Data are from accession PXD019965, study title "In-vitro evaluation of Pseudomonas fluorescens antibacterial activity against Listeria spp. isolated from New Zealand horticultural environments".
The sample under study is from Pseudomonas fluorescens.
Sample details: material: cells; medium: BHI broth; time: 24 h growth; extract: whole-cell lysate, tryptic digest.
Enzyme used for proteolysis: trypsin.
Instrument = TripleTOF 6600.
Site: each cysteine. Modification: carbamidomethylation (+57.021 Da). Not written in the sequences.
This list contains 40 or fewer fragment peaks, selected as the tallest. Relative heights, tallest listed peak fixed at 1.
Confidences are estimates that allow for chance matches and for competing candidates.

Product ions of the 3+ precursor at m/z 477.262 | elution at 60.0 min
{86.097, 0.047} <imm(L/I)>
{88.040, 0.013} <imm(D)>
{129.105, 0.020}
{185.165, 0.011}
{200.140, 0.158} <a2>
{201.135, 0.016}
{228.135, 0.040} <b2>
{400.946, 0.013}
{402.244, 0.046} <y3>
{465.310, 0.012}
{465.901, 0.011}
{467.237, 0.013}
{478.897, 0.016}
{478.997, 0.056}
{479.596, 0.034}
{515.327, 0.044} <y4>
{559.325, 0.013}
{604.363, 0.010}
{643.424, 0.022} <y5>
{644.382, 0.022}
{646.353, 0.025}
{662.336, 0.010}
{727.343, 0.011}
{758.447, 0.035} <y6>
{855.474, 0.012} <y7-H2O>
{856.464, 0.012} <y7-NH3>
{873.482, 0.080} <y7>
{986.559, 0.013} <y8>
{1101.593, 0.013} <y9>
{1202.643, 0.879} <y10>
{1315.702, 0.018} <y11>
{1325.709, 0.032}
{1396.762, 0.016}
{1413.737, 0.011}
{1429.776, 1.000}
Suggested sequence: NITDIDDKIINR
Confidence in the match: 99%
Modifications: none
Monoisotopic mass: 1428.7573 Da
Backbone bonds with an ion: 9 of 11
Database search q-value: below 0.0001
Measured neutral mass: 1428.764 Da
Residues the ladder does not order: I10-R12